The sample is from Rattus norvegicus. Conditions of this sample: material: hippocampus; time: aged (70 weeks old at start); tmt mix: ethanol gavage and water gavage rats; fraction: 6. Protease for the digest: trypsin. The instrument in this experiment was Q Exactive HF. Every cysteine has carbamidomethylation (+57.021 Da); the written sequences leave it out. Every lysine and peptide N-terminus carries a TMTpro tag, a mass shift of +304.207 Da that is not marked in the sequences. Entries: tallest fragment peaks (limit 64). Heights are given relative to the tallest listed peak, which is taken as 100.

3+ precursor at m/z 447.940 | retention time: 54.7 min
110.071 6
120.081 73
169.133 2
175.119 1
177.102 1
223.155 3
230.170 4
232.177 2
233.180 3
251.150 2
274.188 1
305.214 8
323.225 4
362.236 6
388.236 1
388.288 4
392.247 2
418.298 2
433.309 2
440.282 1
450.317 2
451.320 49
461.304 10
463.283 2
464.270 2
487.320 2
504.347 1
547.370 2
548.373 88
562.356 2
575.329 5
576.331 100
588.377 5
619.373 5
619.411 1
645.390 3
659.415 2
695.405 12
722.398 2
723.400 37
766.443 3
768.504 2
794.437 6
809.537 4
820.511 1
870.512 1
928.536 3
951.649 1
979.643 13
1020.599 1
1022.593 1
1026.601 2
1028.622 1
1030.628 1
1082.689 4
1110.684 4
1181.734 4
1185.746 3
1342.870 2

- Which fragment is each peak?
  120.081 immonium F | 305.214 cleaved tag | 362.236 b1 | 433.309 a2 | 451.320 y1 | 461.304 b2 | 548.373 y2 | 576.331 b3 | 619.411 y3 | 695.405 a4 | 723.400 b4 | 766.443 a5 | 794.437 b5

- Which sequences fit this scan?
  GVDFAPK 98%